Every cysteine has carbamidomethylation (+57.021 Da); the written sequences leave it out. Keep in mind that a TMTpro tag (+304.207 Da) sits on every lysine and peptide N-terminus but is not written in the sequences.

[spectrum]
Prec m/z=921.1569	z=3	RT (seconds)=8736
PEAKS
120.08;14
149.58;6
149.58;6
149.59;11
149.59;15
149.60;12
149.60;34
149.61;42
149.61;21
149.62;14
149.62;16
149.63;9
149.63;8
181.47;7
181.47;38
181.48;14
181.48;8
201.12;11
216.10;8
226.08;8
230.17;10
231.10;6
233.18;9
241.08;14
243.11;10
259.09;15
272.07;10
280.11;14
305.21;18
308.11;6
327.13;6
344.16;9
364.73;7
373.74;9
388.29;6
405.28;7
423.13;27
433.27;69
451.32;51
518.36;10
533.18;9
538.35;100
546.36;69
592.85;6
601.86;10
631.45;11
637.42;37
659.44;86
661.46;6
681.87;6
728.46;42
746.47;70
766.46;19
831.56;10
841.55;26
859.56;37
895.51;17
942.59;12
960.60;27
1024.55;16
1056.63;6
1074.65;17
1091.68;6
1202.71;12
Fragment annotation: 538.35 -> y2 | 659.44 -> b3 | 746.47 -> b4 | 433.27 -> b1 | 546.36 -> b2 | 451.32 -> y1 | 728.46 -> b4-18 | 637.42 -> y3 | 859.56 -> b5 | 960.60 -> b6 | 423.13 -> internal CFD | 841.55 -> b5-18 | 766.46 -> y4 | 305.21 -> cleaved tag | 1074.65 -> b7 | 895.51 -> y5 | 1024.55 -> y6 | 259.09 -> internal EE | 280.11 -> internal CF-28 | 241.08 -> internal EE-18 | 120.08 -> imm(F) | 942.59 -> b6-18 | 1202.71 -> b8 | 201.12 -> internal LS | 631.45 -> a3 | 243.11 -> internal NQ | 518.36 -> a2 | 831.56 -> a5 | 344.16 -> internal TNQ | 216.10 -> internal TN | 405.28 -> a1 | 1056.63 -> b7-18 | 231.10 -> internal EE-28 | 308.11 -> internal CF
Match: QLLSLTNQCFDIEEEVSK (99%)
Molecular formula: C108[13C]14H199N25[15N]4O40S
Intensity explained: 71%
Bond coverage: 14 of 17
Neutral mass: 2760.449 Da

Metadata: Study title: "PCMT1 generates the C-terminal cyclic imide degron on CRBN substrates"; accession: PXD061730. Species listed for the study: Homo sapiens and Mus musculus. Sample details: run type: fraction series; material: hippocampus; tmt channels: wild type and Crbn knockout mice (4 each); fraction: 10. Digestion protease: trypsin. Note that the data were acquired on Orbitrap Eclipse with HCD fragmentation.